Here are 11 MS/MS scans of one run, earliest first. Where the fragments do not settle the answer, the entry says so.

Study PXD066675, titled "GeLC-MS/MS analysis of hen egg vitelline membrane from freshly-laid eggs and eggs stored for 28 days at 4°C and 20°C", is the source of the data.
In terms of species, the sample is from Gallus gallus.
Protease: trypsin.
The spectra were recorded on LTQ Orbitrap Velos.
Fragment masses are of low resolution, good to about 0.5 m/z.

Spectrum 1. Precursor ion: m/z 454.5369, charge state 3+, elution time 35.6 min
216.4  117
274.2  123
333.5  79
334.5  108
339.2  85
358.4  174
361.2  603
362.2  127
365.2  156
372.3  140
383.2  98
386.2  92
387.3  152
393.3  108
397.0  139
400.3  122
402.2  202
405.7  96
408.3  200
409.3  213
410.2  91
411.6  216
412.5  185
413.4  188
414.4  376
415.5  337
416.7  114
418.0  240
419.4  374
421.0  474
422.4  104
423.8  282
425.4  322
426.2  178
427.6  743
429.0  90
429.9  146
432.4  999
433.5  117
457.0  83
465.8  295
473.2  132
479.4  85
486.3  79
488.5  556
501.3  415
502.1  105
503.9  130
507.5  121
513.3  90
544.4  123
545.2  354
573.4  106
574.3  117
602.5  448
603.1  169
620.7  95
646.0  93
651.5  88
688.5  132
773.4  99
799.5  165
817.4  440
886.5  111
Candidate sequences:
* LTDC[Carbamidomethyl]SDTIASVR, carrying an aluminium ion in place of three protons (+23.958 Da) at an undetermined site (strong, 90%)
Source protein: Olfactomedin-like protein 3 (OLFML3, Q25C36)
Protein positions: 130-141
Observed mass: 1360.589 Da
Fragment ions:
274.2: y2
361.2: y3
362.2: y3 M+1
393.3: y7(2+)
409.3: b7(2+)
432.4: y4
433.5: y4 M+1
465.8: b8(2+)
501.3: b9(2+)
574.3: y10(2+)
817.4: b7

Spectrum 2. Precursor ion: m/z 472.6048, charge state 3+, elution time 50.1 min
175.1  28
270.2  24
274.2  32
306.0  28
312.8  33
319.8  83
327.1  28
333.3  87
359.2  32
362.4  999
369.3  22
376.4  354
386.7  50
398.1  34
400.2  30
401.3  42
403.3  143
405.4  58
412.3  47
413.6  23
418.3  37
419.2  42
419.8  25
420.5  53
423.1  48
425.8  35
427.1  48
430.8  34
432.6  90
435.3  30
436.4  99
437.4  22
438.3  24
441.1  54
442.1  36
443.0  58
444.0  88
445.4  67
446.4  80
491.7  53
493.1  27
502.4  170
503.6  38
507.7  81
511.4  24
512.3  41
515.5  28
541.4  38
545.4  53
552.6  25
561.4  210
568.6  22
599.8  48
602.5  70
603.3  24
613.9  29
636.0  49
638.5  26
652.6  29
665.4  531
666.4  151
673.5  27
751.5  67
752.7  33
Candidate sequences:
* VLRD[Carbamidomethyl]PIYVEVR (moderate, 65%)
* [Carbamidomethyl]-VLRDPIYVEVR (very weak, 10%)
Same sequence; the site is what is uncertain.
Observed mass: 1414.793 Da
Fragment ions (top candidate):
274.2: y2
319.8: b5(2+)
333.3: y5(2+)
369.3: b3
376.4: b6(2+)
403.3: y3
502.4: y4
503.6: y4 M+1
507.7: b8(2+)
541.4: b4
638.5: b5
665.4: y5
666.4: y5 M+1
751.5: b6
752.7: b6 M+1

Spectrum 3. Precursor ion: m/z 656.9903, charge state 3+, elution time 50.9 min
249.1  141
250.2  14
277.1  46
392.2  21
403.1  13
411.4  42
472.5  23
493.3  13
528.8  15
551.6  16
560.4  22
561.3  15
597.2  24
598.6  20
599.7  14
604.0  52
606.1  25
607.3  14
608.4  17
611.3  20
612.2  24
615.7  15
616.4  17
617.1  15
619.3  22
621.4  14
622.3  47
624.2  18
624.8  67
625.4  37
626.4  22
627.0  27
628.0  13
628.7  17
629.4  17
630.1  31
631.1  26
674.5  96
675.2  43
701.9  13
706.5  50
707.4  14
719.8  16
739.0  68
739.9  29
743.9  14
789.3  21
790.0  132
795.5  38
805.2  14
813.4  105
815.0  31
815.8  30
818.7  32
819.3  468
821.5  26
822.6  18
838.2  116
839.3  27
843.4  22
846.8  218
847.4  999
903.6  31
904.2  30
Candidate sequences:
* YIDTEVENAIN[Deamidated]GVKQM[Oxidation]K (strong, 85%)
* YIDTEVENAINGVKQ[Deamidated]M[Oxidation]K (very weak, 10%)
Same sequence; the site is what is uncertain.
Elemental formula: C84H137N21O31S
Mass error: -1.0 ppm
Observed mass: 1967.949 Da
Fragment ions (top candidate):
249.1: a2
392.2: b3
560.4: y10(2+)
622.3: b5
624.8: y11(2+)
674.5: y12(2+)
706.5: y6
707.4: y6 M+1
739.0: y13(2+)
821.5: y7
838.2: y15-H2O(2+) or b15(2+)
846.8: y15(2+)

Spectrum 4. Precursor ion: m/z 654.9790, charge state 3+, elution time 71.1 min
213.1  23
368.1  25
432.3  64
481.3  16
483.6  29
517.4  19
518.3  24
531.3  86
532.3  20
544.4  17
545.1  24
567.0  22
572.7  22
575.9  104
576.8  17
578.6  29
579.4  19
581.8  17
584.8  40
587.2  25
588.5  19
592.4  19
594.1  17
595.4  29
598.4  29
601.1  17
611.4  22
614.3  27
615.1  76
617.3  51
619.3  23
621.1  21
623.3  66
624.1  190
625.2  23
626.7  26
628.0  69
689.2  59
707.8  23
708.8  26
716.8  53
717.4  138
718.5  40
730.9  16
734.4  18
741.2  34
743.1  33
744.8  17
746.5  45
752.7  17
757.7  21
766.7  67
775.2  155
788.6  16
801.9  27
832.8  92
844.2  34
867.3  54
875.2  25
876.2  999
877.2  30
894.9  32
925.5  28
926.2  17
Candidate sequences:
* IVSDGN[Deamidated]GM[Oxidation]NAWVAWRNR (weak, 45%)
* IVSDGNGM[Oxidation]N[Deamidated]AWVAWRNR (very weak, 25%)
* IVSDGNGM[Oxidation]NAWVAWRN[Deamidated]R (very weak, 10%)
Same sequence; the site is what is uncertain.
Source protein: Lysozyme C (LYZ, P00698)
Protein positions: 116-132
Observed mass: 1961.915 Da
Fragment ions (top candidate):
213.1: b2
587.2: b6
746.5: y12(2+)
775.2: y13(2+)
832.8: y14(2+)
876.2: y15(2+)
894.9: b16(2+)
925.5: y16(2+)

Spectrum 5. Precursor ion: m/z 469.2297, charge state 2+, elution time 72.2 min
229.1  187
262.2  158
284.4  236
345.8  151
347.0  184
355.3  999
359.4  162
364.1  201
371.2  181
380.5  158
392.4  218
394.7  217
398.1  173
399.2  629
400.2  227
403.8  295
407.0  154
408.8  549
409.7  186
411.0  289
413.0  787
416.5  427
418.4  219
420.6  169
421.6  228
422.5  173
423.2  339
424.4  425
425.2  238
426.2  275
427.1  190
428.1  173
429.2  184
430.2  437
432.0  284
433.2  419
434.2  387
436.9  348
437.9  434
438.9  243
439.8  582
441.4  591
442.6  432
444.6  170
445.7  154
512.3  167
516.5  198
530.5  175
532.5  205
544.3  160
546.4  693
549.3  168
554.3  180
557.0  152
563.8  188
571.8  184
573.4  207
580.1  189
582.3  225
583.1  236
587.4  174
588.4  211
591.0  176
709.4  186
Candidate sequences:
* LDYFHSR (strong, 95%)
Elemental formula: C43H60N12O12
Mass error: -0.6 ppm
Observed mass: 936.445 Da
Fragment ions:
229.1: b2
262.2: y2
355.3: y5(2+)
364.1: a3
399.2: y3
400.2: y3 M+1
413.0: y6(2+)
546.4: y4
709.4: y5

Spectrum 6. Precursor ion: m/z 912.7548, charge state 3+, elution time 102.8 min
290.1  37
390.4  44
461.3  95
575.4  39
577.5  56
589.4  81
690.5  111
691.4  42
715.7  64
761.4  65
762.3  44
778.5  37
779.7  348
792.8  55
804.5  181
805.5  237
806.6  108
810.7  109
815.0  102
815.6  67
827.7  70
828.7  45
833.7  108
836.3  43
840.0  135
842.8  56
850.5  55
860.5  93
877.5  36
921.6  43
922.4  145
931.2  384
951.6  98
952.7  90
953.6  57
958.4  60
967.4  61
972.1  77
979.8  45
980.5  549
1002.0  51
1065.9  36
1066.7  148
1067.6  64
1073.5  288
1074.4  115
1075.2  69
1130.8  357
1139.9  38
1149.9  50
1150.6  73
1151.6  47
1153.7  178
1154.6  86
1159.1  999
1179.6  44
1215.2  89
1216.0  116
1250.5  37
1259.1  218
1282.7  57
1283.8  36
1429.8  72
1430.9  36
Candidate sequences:
* GYSLGNWVC[Carbamidomethyl]AAKFESN[Deamidated]FNTQATNR (weak, 60%)
* GYSLGNWVC[Carbamidomethyl]AAKFESNFN[Deamidated]TQATNR (very weak, 35%)
Same sequence; the site is what is uncertain.
Source protein: Lysozyme C (LYZ, P00698)
Protein positions: 40-63
Observed mass: 2735.243 Da
Fragment ions (top candidate):
390.4: y3
461.3: y4
575.4: b6-NH3
577.5: y10(2+)
589.4: y5
690.5: y6
691.4: y6 M+1
761.4: b7-NH3
778.5: b7
779.7: y13(2+)
804.5: y7
810.7: y21(3+)
815.0: y14(2+)
850.5: y15(2+)
860.5: b8-NH3
877.5: b8
921.6: y16-H2O(2+)
951.6: y8
1066.7: y9
1067.6: y9 M+1
1073.5: y18(2+)
1153.7: y10
1154.6: y10 M+1
1179.6: b11
1215.2: y21(2+)
1259.1: y22(2+)
1282.7: y11
1283.8: y11 M+1
1429.8: y12
1430.9: y12 M+1

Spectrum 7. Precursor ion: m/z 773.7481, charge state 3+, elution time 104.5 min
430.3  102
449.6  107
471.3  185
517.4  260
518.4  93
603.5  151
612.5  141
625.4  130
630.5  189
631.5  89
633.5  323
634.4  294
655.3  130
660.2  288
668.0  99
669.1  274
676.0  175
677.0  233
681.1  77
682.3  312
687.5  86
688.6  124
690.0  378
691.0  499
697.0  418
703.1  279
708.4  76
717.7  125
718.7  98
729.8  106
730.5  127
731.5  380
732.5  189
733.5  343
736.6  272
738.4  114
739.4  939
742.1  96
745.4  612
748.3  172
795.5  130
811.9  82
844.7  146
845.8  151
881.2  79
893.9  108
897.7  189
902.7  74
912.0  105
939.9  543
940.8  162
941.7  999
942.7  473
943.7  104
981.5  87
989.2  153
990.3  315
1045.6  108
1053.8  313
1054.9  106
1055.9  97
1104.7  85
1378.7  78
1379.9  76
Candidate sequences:
* ITQVGSLYHEDLPITLSAALR and a sodium ion in place of a proton (+21.982 Da), position not fixed by the fragments (strong, 90%)
Observed mass: 2318.222 Da
Fragment ions:
430.3: y4
471.3: y9(2+) or a5
517.4: y5
518.4: y5 M+1
612.5: y6-H2O
630.5: y6
631.5: y6 M+1
633.5: b11(2+)
681.1: b12-H2O(2+)
690.0: b12(2+)
729.8: y13(2+) or b13-H2O(2+)
731.5: y7
732.5: y7 M+1
738.4: b13(2+)
844.7: y8
845.8: b15(2+)
939.9: y17(2+)
941.7: y9
942.7: y9 M+1
981.5: b9-H2O or b18(2+)
989.2: y18(2+)
1378.7: b12
1379.9: b12 M+1

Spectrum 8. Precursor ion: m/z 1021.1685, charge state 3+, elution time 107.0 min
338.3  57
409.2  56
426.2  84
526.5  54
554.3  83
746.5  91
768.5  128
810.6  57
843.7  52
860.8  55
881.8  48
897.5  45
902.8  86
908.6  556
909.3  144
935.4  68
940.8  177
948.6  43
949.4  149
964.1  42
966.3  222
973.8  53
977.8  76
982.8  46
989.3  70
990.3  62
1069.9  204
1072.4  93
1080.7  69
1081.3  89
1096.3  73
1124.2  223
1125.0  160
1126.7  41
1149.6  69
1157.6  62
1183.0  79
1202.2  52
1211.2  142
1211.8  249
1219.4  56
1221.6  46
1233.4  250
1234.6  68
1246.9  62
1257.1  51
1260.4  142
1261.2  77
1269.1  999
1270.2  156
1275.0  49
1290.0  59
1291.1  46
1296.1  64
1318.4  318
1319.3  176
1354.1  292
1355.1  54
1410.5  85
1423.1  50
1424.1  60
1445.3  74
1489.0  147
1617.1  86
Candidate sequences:
* EILAVDC[Propionamide]SQTDPVQSQLREQFEDALR (weak, 40%)
Observed mass: 3060.484 Da
Fragment ions:
338.3: b3-H2O
409.2: b4-H2O
526.5: b5
746.5: y12(2+)
810.6: y13(2+)
902.8: y23(3+)
908.6: y15(2+)
940.8: y24(3+)
966.3: y16(2+)
1080.7: y18(2+)
1124.2: y19(2+)
1202.2: y20-H2O(2+)
1211.2: y20(2+)
1269.1: y21(2+)
1318.4: y22(2+)
1354.1: y23(2+)
1410.5: y24(2+)

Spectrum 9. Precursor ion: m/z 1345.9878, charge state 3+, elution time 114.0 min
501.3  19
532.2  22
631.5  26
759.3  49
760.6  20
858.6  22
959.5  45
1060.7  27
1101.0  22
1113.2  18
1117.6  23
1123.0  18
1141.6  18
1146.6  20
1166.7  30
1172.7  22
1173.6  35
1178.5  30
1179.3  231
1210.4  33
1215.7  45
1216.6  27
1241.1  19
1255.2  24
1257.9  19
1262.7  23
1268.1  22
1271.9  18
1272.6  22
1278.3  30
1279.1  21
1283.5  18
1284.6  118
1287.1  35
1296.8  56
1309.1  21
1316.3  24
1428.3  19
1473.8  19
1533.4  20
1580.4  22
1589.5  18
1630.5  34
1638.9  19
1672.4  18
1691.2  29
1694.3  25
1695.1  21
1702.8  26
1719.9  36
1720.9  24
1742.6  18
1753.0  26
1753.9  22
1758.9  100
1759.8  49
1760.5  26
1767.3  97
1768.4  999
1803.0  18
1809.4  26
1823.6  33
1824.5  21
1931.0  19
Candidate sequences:
* LASTQPGCQPTQTTDAFVLFHFPVTQCGTTVQVIEDR (strong, 90%)
Elemental formula: C177H275N47O57S2
Mass error: -2.2 ppm
Source protein: Zona pellucida glycoprotein 1 (ZP1, A0A8V0Z7G6)
Protein positions: 718-754
Observed mass: 4034.942 Da
Fragment ions:
501.3: b5
532.2: y4
631.5: y5
759.3: y6
858.6: y7
959.5: y8
1060.7: y9
1117.6: y10
1179.3: y32(3+)
1284.6: y35(3+)
1691.2: y30(2+)
1753.0: b33(2+)
1768.4: y32(2+)
1809.4: b34(2+)
1823.6: y33-H2O(2+)

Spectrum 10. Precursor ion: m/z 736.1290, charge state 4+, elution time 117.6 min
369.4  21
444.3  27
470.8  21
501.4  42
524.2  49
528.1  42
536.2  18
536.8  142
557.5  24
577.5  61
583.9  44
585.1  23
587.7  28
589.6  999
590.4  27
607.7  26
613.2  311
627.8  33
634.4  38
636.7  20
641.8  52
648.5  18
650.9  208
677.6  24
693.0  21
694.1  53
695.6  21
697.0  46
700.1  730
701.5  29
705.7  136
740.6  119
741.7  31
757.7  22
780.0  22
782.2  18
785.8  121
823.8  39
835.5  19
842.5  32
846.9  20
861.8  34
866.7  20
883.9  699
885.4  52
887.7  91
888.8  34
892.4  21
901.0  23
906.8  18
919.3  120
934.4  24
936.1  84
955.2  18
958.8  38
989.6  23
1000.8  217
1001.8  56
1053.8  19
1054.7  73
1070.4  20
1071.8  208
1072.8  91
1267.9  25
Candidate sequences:
* AALLEELFLAPVC[Carbamidomethyl]QQVPAWM[Carbamidomethyl]DDVLR (very weak, 20%)
* AALLEELFLAPVC[Carbamidomethyl]QQVPAWMD[Carbamidomethyl]DVLR (very weak, 5%)
* AALLEELFLAPVC[Carbamidomethyl]QQVPAWMDD[Carbamidomethyl]VLR (very weak, 5%)
Same sequence; the site is what is uncertain.
Observed mass: 2940.487 Da
Fragment ions (top candidate):
536.8: b10(2+)
705.7: b13-H2O(2+)
740.6: b7
741.7: b7 M+1
887.7: b8 or y14(2+)
892.4: b16(2+)
936.1: y15(2+)
1000.8: b9
1001.8: b9 M+1
1071.8: b10
1072.8: b10 M+1
1267.9: b12

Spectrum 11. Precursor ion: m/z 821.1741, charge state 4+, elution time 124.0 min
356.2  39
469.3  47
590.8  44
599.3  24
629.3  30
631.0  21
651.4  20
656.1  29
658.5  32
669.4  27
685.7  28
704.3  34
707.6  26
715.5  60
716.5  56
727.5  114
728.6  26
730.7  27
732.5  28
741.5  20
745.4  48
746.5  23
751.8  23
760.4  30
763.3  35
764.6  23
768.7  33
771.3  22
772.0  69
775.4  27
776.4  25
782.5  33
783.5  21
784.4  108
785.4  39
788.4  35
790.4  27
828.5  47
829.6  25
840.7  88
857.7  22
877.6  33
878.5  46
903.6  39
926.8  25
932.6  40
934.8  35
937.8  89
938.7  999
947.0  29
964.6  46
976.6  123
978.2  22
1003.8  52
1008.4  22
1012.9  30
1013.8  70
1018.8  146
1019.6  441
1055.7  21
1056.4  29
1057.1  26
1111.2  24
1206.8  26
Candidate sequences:
* ILELPFASGDLSM[Oxidation]LVLLPDEVSDLERIEK plus an aluminium ion in place of three protons (+23.958 Da), site not determined (weak, 40%)
Observed mass: 3280.667 Da
Fragment ions:
356.2: b3
469.3: b4
784.4: b7
785.4: b7 M+1
828.5: y14(2+)
938.7: y25(3+)
976.6: y26(3+)
1019.6: y27(3+)